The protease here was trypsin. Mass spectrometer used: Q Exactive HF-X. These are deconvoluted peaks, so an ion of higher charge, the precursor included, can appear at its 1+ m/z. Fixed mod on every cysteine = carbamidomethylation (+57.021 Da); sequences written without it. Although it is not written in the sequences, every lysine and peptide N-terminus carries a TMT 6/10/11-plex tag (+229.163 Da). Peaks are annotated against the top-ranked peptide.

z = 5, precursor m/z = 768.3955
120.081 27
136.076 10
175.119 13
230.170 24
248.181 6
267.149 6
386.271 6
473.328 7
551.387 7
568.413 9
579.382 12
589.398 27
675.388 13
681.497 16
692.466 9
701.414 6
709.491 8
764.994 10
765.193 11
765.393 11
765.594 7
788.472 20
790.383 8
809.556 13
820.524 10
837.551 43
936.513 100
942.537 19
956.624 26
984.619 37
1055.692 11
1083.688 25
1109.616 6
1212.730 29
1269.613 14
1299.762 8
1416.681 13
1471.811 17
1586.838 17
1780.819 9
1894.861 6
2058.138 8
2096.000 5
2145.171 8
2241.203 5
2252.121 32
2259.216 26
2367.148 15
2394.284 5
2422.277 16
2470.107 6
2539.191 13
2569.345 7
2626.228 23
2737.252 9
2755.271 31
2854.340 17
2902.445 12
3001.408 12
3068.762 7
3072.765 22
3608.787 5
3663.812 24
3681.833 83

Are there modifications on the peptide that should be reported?
No modification to report.

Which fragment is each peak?
ion	m/z
y1	175.119
y3	589.398
y6	936.513
y9	1269.613
y10	1416.681
y11^2+	790.383
y13	1780.819
y14	1894.861
y15	2252.121
y16	2367.148
y18	2539.191
y19	2626.228
y20	2755.271
y21	2854.340
y22	3001.408
b1	386.271
b4	709.491
b5	837.551
b6	984.619
b7	1083.688
b8	1212.730
b9	1299.762
b11	1471.811
b12	1586.838
b14	2058.138
b15	2145.171
b16	2259.216
b17	2422.277
b18	2569.345
b21	2902.445
b26	3663.812
y4-NH3	701.414
y20-H2O	2737.252
b3-NH3	579.382
b4-NH3	692.466
b5-NH3	820.524
b16-H2O	2241.203
a3	568.413
a4	681.497
a5	809.556
a6	956.624
a7	1055.692
a17	2394.284
precursor-NH3^5+	764.994
immonium F	120.081
immonium Y	136.076
whole tag	230.170
precursor-NH3^5+ isotope	765.193
precursor-NH3^5+ 2nd isotope	765.393
precursor-NH3^5+ 3rd isotope	765.594

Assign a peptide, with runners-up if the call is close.
RPIIQFVESGDDKNSNYFSMDSMEGKR [99%]

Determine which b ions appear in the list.
b1, b4, b5, b6, b7, b8, b9, b11, b12, b14, b15, b16, b17, b18, b21 and b26.

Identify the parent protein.
Tripartite motif-containing protein 29 (TRIM29, Q14134), residues 77 to 103.

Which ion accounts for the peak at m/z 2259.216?
The ion b16 gives the peak at m/z 2259.216; it corresponds to the first 16 residues (RPIIQFVESGDDKNSN), charge 1+.

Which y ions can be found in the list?
y1, y3, y6, y9, y10, y11, y13, y14, y15, y16, y18, y19, y20, y21 and y22.